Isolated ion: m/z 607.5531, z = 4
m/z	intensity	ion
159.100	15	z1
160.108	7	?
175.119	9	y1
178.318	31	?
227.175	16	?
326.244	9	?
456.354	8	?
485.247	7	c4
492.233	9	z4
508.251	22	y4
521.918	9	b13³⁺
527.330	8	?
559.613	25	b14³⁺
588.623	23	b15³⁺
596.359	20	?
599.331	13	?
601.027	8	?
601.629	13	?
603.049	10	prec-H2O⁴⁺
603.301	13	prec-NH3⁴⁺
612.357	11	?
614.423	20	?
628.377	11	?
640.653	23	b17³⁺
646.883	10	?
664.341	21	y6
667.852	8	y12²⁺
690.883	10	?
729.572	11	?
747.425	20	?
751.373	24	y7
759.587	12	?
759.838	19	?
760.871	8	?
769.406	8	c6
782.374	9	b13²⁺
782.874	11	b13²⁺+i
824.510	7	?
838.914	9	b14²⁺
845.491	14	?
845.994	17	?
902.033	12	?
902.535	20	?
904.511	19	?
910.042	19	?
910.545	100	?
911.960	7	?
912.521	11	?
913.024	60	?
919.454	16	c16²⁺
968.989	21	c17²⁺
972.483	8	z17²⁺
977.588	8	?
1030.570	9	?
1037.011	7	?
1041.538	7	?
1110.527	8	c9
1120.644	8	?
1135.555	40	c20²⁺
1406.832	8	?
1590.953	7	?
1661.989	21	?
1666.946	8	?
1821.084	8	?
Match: HTTQRQEPDEVEILSGVFEGR
Confidence in the match: 90%
Modifications: none; Elemental formula: C103H163N31O37; Theoretical neutral mass: 2426.1826 Da; Intensity explained: 35%; Backbone bonds with an ion: 9 of 20; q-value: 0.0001; Neutral mass: 2426.183 Da; Order not fixed by the main ion series: H1-Q4, R5-Q6, E7-D9, E10-I13, F18-G20

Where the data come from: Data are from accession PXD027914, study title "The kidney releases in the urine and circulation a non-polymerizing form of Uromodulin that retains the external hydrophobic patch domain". Sample conditions: organism: Homo sapiens; method: Orbitrap Fusion Lumos, trypsin digest, EThcD. The protease here was trypsin. Peptide fragmentation: EThcD.